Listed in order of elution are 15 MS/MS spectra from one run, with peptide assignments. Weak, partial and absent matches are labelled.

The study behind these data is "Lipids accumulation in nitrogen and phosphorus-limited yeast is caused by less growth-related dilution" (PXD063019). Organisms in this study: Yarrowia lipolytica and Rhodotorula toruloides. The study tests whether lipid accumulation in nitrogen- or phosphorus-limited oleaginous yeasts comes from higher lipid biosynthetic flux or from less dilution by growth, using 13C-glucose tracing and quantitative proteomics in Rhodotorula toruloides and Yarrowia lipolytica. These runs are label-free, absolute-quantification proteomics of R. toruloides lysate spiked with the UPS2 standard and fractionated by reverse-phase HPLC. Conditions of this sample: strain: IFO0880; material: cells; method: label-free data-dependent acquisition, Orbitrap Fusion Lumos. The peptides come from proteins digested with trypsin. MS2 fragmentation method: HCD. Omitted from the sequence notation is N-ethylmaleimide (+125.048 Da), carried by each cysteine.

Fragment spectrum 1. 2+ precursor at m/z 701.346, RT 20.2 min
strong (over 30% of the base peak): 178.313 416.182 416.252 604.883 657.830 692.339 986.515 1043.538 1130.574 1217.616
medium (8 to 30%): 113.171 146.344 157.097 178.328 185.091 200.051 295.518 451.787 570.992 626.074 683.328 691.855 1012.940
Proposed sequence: SPSSGPTSPSTPATK
Probability correct: 90%
Lower-ranked matches: none
Mods: none
Residues whose order the peaks leave open: P6-T11, P12-K15
Peak labels:
m/z 157.097: a2
m/z 185.091: b2
m/z 416.182: b5
m/z 416.252: y4
m/z 657.830: y14^2
m/z 692.339: prec-H2O^2
m/z 986.515: y10
m/z 1043.538: y11
m/z 1130.574: y12
m/z 1217.616: y13

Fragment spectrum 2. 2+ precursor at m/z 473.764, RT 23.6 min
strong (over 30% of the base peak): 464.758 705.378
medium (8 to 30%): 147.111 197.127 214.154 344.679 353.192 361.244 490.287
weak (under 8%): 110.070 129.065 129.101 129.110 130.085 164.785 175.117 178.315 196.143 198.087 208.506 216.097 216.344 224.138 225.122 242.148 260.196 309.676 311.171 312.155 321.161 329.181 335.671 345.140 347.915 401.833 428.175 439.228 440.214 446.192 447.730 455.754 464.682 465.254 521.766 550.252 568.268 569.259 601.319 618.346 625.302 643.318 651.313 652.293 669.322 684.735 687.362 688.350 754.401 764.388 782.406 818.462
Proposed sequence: QLSQETIK
Probability correct: 99%
Lower-ranked matches: none
Mods: none
Residues whose order the peaks leave open: none
Peak labels:
m/z 129.101: y1-H2O
m/z 130.085: y1-NH3
m/z 147.111: y1
m/z 198.087: int. SQ-H2O
m/z 214.154: a2
m/z 216.097: int. SQ
m/z 224.138: b2-H2O
m/z 225.122: b2-NH3
m/z 242.148: b2
m/z 260.196: y2
m/z 309.676: y5^2
m/z 311.171: b3-H2O
m/z 312.155: b3-NH3
m/z 329.181: b3
m/z 344.679: y6-NH3^2
m/z 345.140: int. SQE
m/z 353.192: y6^2
m/z 361.244: y3
m/z 439.228: b4-H2O
m/z 440.214: b4-NH3
m/z 464.758: prec-H2O^2
m/z 465.254: prec-NH3^2
m/z 490.287: y4
m/z 568.268: b5-H2O
m/z 569.259: b5-NH3
m/z 601.319: y5-NH3
m/z 618.346: y5
m/z 669.322: b6-H2O
m/z 687.362: y6-H2O
m/z 688.350: y6-NH3
m/z 705.378: y6
m/z 782.406: b7-H2O
m/z 818.462: y7

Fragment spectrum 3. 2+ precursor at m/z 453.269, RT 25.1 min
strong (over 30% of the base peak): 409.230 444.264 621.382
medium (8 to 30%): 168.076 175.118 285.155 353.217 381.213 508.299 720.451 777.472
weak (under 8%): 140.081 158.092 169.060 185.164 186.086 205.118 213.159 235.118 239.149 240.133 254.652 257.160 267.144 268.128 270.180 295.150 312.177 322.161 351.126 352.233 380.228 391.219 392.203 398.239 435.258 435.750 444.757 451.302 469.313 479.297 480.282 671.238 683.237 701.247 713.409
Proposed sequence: QGVLVPHR
Probability correct: 99%
Lower-ranked matches: none
Mods: none
Residues whose order the peaks leave open: none
Peak labels:
m/z 158.092: a2
m/z 168.076: b2-H2O
m/z 169.060: b2-NH3
m/z 175.118: y1
m/z 185.164: int. VL-CO
m/z 186.086: b2
m/z 213.159: int. VL
m/z 235.118: int. PH
m/z 254.652: y4^2
m/z 257.160: a3
m/z 267.144: b3-H2O
m/z 268.128: b3-NH3
m/z 270.180: int. GVL
m/z 285.155: b3
m/z 295.150: y2-NH3
m/z 312.177: y2
m/z 380.228: b4-H2O
m/z 381.213: b4-NH3
m/z 391.219: y3-H2O
m/z 392.203: y3-NH3
m/z 398.239: b4
m/z 409.230: y3
m/z 444.264: prec-H2O^2
m/z 444.757: prec-NH3^2
m/z 479.297: b5-H2O
m/z 480.282: b5-NH3
m/z 508.299: y4
m/z 621.382: y5
m/z 713.409: b7-H2O
m/z 720.451: y6
m/z 777.472: y7

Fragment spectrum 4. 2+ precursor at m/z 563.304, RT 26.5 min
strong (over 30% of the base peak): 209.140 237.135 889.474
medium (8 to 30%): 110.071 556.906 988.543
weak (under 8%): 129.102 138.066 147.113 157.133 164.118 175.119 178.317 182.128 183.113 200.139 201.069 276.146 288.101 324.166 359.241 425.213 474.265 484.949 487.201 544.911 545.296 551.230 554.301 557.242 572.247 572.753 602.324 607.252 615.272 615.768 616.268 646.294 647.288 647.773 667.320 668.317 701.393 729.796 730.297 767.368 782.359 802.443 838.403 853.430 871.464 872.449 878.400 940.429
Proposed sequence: HVSTVQDAIR
Probability correct: 99%
Lower-ranked matches: none
Mods: none
Residues whose order the peaks leave open: none
Peak labels:
m/z 110.071: Imm-H
m/z 175.119: y1
m/z 209.140: a2
m/z 237.135: b2
m/z 324.166: b3
m/z 359.241: y3
m/z 425.213: b4
m/z 474.265: y4
m/z 554.301: prec-H2O^2
m/z 602.324: y5
m/z 701.393: y6
m/z 767.368: b7
m/z 802.443: y7
m/z 838.403: b8
m/z 871.464: y8-H2O
m/z 872.449: y8-NH3
m/z 889.474: y8
m/z 988.543: y9

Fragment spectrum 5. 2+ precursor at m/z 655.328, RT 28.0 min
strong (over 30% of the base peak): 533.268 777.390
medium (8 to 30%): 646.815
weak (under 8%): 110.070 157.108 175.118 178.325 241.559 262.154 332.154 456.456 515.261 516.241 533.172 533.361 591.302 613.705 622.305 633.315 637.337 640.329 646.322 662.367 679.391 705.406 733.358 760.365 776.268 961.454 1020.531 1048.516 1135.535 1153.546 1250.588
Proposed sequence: RSVATFDPSSSR
Probability correct: 90%
Lower-ranked matches: none
Mods: none
Residues whose order the peaks leave open: S2-F6, P8-S10
Peak labels:
m/z 157.108: y1-H2O
m/z 175.118: y1
m/z 262.154: y2
m/z 332.154: y3-NH3
m/z 515.261: y5-H2O
m/z 516.241: y5-NH3
m/z 533.268: y5
m/z 646.322: prec-H2O^2
m/z 646.815: prec-NH3^2
m/z 662.367: b6
m/z 760.365: b7-NH3
m/z 777.390: b7
m/z 1048.516: b10
m/z 1135.535: b11
m/z 1153.546: y11

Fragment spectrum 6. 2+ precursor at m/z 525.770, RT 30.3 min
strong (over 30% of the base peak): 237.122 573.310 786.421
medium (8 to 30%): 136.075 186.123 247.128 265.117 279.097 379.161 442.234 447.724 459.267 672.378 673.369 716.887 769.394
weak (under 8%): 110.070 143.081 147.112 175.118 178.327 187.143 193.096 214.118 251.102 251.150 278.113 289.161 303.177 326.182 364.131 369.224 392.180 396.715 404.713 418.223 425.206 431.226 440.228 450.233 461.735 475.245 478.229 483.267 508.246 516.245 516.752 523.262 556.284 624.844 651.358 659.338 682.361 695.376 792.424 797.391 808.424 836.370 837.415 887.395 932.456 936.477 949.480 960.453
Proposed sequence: TYNVNGLNR
Probability correct: 99%
Lower-ranked matches: none
Mods: none
Residues whose order the peaks leave open: G6-L7
Peak labels:
m/z 136.075: Imm-Y
m/z 175.118: y1
m/z 186.123: int. NV-CO
m/z 214.118: int. NV
m/z 237.122: a2
m/z 265.117: b2
m/z 278.113: int. YN
m/z 289.161: y2
m/z 379.161: b3
m/z 450.233: a4
m/z 459.267: y4
m/z 475.245: y8^2
m/z 478.229: b4
m/z 556.284: y5-NH3
m/z 573.310: y5
m/z 672.378: y6
m/z 769.394: y7-NH3
m/z 786.421: y7
m/z 932.456: y8-NH3
m/z 949.480: y8

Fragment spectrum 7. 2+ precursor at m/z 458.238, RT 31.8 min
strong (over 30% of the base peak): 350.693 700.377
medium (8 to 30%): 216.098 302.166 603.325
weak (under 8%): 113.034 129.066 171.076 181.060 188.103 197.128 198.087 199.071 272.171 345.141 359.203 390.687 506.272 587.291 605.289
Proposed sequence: TNPPFSPR
Probability correct: 99%
Lower-ranked matches: none
Mods: none
Residues whose order the peaks leave open: T1-N2, P7-R8
Peak labels:
m/z 188.103: a2
m/z 198.087: b2-H2O
m/z 199.071: b2-NH3
m/z 216.098: b2
m/z 272.171: y2
m/z 302.166: y5^2
m/z 350.693: y6^2
m/z 359.203: y3
m/z 506.272: y4
m/z 603.325: y5
m/z 700.377: y6

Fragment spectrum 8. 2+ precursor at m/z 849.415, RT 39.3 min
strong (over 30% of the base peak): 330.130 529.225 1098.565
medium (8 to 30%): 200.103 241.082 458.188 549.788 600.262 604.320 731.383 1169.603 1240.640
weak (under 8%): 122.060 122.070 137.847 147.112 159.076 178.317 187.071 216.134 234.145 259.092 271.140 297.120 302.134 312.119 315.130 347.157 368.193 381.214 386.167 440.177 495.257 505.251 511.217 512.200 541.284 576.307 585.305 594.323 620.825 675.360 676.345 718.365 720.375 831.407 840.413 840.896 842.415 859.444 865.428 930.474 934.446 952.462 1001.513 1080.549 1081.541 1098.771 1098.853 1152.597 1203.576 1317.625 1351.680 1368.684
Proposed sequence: [Acetyl]-TDAQAAPAAQHVNFSK
Probability correct: 99%
Lower-ranked matches: none
Mods: acetylation on the N-terminus
Taxon: Rhodotorula toruloides
Residues whose order the peaks leave open: T1-D2
Peak labels:
m/z 147.112: y1
m/z 159.076: int. DA-CO
m/z 187.071: int. DA
m/z 200.103: int. AQ
m/z 216.134: y2-H2O
m/z 234.145: y2
m/z 241.082: b2-H2O
m/z 259.092: b2
m/z 271.140: int. AQA
m/z 302.134: a3
m/z 312.119: b3-H2O
m/z 315.130: int. DAQ
m/z 330.130: b3
m/z 368.193: int. QAAP
m/z 381.214: y3
m/z 386.167: int. DAQA
m/z 440.177: b4-H2O
m/z 458.188: b4
m/z 495.257: y4
m/z 505.251: int. PAAQH
m/z 511.217: b5-H2O
m/z 512.200: b5-NH3
m/z 529.225: b5
m/z 549.788: y10^2
m/z 576.307: y5-H2O
m/z 585.305: y11^2
m/z 594.323: y5
m/z 600.262: b6
m/z 604.320: int. PAAQHV
m/z 620.825: y12^2
m/z 676.345: y13-NH3^2
m/z 720.375: y14^2
m/z 731.383: y6
m/z 840.413: prec-H2O^2
m/z 840.896: prec-NH3^2
m/z 842.415: y7-NH3
m/z 859.444: y7
m/z 930.474: y8
m/z 1001.513: y9
m/z 1080.549: y10-H2O
m/z 1081.541: y10-NH3
m/z 1098.565: y10
m/z 1169.603: y11
m/z 1203.576: b12
m/z 1240.640: y12
m/z 1317.625: b13
m/z 1351.680: y13-NH3
m/z 1368.684: y13

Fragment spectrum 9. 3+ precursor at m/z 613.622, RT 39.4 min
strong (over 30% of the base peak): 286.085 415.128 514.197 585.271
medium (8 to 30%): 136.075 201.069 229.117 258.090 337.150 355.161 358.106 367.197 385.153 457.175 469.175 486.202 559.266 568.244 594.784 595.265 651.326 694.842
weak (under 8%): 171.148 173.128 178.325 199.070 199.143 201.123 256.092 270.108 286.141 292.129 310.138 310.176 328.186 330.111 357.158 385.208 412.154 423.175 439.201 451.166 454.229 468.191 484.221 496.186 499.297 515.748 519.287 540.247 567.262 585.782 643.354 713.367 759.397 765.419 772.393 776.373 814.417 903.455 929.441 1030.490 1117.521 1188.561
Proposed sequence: ESAYSIASTDTGHSLGSR
Probability correct: 99%
Lower-ranked matches: none
Mods: none
Residues whose order the peaks leave open: E1-A3, G12-H13, S14-R18
Peak labels:
m/z 136.075: Imm-Y
m/z 199.070: b2-H2O
m/z 270.108: b3-H2O
m/z 515.748: y10^2
m/z 519.287: y5
m/z 559.266: y11^2
m/z 585.782: y12-H2O^2
m/z 594.784: y12^2
m/z 651.326: y13^2
m/z 694.842: y14^2
m/z 713.367: y7
m/z 776.373: y15^2
m/z 814.417: y8
m/z 929.441: y9
m/z 1030.490: y10
m/z 1117.521: y11
m/z 1188.561: y12

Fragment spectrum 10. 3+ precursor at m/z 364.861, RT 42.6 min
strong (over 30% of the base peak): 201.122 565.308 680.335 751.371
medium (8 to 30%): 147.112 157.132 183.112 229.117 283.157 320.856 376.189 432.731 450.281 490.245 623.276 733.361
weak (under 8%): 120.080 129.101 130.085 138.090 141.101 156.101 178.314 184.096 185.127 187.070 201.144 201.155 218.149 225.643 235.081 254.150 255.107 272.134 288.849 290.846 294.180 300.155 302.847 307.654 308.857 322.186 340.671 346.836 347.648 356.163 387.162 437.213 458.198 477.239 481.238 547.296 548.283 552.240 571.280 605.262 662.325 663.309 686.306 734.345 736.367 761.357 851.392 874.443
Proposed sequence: LDLADDRFK
Probability correct: 99%
Lower-ranked matches: none
Mods: none
Residues whose order the peaks leave open: none
Peak labels:
m/z 120.080: Imm-F
m/z 129.101: y1-H2O
m/z 130.085: y1-NH3
m/z 147.112: y1
m/z 157.132: int. LA-CO
m/z 185.127: int. LA
m/z 187.070: int. AD
m/z 201.122: a2
m/z 225.643: y3^2
m/z 229.117: b2
m/z 272.134: int. DR
m/z 283.157: y4^2
m/z 294.180: y2
m/z 300.155: int. DLA
m/z 340.671: y5^2
m/z 376.189: y6^2
m/z 387.162: int. DDR
m/z 432.731: y7^2
m/z 450.281: y3
m/z 458.198: int. ADDR
m/z 481.238: y8-H2O^2
m/z 490.245: y8^2
m/z 547.296: y4-H2O
m/z 548.283: y4-NH3
m/z 565.308: y4
m/z 662.325: y5-H2O
m/z 663.309: y5-NH3
m/z 680.335: y5
m/z 733.361: y6-H2O
m/z 734.345: y6-NH3
m/z 751.371: y6

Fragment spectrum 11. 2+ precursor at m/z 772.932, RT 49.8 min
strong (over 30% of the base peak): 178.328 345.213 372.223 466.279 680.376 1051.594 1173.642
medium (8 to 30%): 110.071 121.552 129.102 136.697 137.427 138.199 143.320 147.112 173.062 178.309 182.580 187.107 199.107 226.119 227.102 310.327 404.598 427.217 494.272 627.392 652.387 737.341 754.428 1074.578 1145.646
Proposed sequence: SVVAHPPAPFAVPQK
Probability correct: 90%
Lower-ranked matches: none
Mods: none
Residues whose order the peaks leave open: S1-V2, V3-H5, P6-A11, P13-Q14
Peak labels:
m/z 110.071: Imm-H
m/z 129.102: y1-H2O
m/z 147.112: y1
m/z 187.107: b2
m/z 226.119: int. PQ
m/z 372.223: y3
m/z 466.279: a5
m/z 494.272: b5
m/z 1051.594: y10
m/z 1074.578: b11
m/z 1145.646: a12
m/z 1173.642: b12

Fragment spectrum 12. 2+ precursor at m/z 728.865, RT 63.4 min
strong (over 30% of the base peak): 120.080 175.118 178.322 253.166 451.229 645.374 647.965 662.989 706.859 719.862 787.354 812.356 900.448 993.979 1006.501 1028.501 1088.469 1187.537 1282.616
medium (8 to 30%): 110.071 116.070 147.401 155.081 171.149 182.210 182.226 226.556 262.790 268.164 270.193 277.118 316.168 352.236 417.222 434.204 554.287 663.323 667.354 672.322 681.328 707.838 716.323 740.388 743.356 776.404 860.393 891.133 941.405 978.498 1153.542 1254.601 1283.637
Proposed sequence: LRVFEMTEFER
Probability correct: 99%
Lower-ranked matches: none
Mods: none
Residues whose order the peaks leave open: T7-E8, F9-E10
Peak labels:
m/z 120.080: Imm-F
m/z 175.118: y1
m/z 253.166: b2-NH3
m/z 270.193: b2
m/z 277.118: int. FE
m/z 352.236: b3-NH3
m/z 434.204: y3-NH3
m/z 451.229: y3
m/z 645.374: b5
m/z 663.323: y5-H2O
m/z 672.322: y10^2
m/z 681.328: y5
m/z 719.862: prec-H2O^2
m/z 776.404: b6
m/z 812.356: y6
m/z 941.405: y7
m/z 1006.501: b8
m/z 1088.469: y8
m/z 1187.537: y9
m/z 1282.616: b10

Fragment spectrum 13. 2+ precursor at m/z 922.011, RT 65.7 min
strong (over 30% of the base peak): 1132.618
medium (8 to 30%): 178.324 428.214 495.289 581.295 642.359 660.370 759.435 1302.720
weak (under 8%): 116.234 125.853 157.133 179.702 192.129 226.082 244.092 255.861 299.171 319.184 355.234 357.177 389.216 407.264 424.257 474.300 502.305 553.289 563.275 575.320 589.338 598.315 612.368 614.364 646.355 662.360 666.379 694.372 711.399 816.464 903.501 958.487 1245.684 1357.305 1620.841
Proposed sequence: ALNEIGIPAATSTAVSTVK
Probability correct: 90%
Lower-ranked matches: none
Mods: none
Residues whose order the peaks leave open: A1-N3, P8-K19
Peak labels:
m/z 157.133: a2
m/z 226.082: int. NE-H2O
m/z 244.092: int. NE
m/z 299.171: b3
m/z 357.177: int. LNE
m/z 428.214: b4
m/z 581.295: b6-NH3
m/z 598.315: b6
m/z 694.372: b7-NH3
m/z 711.399: b7
m/z 1132.618: y12
m/z 1245.684: y13
m/z 1302.720: y14

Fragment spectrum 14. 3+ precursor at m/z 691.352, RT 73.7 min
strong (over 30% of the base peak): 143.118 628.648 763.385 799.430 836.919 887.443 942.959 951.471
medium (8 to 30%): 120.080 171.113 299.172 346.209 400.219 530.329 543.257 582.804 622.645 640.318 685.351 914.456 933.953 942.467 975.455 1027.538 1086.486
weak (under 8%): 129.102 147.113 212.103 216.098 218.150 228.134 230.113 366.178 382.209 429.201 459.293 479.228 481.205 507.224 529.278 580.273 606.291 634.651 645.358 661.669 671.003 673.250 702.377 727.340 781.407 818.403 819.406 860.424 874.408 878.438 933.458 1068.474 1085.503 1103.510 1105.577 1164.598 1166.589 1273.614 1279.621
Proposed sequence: AVQTFFVDHLDPGDAIGAAK
Probability correct: 99%
Lower-ranked matches: none
Mods: none
Residues whose order the peaks leave open: A1-V2, F6-V7, G17-A18
Peak labels:
m/z 120.080: Imm-F
m/z 129.102: y1-H2O
m/z 143.118: a2
m/z 147.113: y1
m/z 171.113: b2
m/z 212.103: int. QT-H2O
m/z 218.150: y2
m/z 228.134: int. VQ
m/z 230.113: int. QT
m/z 299.172: b3
m/z 346.209: y4
m/z 366.178: int. DHL
m/z 382.209: b4-H2O
m/z 400.219: b4
m/z 459.293: y5
m/z 481.205: int. DHLD
m/z 529.278: b5-H2O
m/z 530.329: y6
m/z 582.804: y12^2
m/z 634.651: y18^3
m/z 640.318: y13^2
m/z 645.358: y7
m/z 685.351: prec-H2O^3
m/z 702.377: y8
m/z 763.385: y15^2
m/z 799.430: y9
m/z 836.919: y16^2
m/z 878.438: y17-H2O^2
m/z 887.443: y17^2
m/z 914.456: y10
m/z 942.467: y18-H2O^2
m/z 942.959: y18-NH3^2
m/z 951.471: y18^2
m/z 1027.538: y11
m/z 1164.598: y12
m/z 1273.614: b11
m/z 1279.621: y13

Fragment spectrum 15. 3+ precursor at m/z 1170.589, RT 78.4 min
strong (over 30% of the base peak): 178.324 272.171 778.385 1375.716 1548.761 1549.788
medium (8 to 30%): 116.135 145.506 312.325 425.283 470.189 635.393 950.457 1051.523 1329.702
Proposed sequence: ANVSTPSPRPATPVPSTSDVPAESLTATPFFDPR
Probability correct: 60%
Lower-ranked matches: something unlisted, 40%
Peak labels:
m/z 272.171: y2
m/z 778.385: y6
m/z 950.457: y8
m/z 1051.523: y9
m/z 1375.716: b14
m/z 1548.761: y14